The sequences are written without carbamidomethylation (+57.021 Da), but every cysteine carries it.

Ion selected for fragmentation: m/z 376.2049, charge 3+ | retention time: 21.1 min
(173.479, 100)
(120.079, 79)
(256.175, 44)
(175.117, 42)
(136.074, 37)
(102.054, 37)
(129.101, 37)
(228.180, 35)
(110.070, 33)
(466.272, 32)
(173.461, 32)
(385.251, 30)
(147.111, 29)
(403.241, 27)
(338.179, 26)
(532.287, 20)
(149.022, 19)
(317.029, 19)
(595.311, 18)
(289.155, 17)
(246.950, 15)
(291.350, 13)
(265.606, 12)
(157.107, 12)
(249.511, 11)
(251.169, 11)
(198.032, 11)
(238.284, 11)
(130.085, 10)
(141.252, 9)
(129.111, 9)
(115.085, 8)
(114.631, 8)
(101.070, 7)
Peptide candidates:
1. RVFEEYRK, 0.99
Modifications: none | Monoisotopic mass: 1125.5931 Da | Precursor mass error: -0.2 ppm | Residues the ladder does not order: R1-V2, Y6-R7
Fragment annotation:
- b2-NH3^2, 120.079
- b2, 256.175
- imm(Y), 136.074
- imm(E), 102.054
- y1-H2O, 129.101
- a2, 228.180
- y3, 466.272
- y1, 147.111
- b3, 403.241
- b4, 532.287
- y4, 595.311
- y4-H2O^2, 289.155
- y1-NH3, 130.085
- a1, 129.111

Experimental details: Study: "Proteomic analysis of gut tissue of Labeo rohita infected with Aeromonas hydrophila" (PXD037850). The sample material stems from Labeo rohita. Recorded for this sample: material: intestine tissue; treatment: vehicle (PBS injection); time: 48 hours post infection. Protein digestion was performed with trypsin. Which instrument and fragmentation? Orbitrap Fusion and HCD.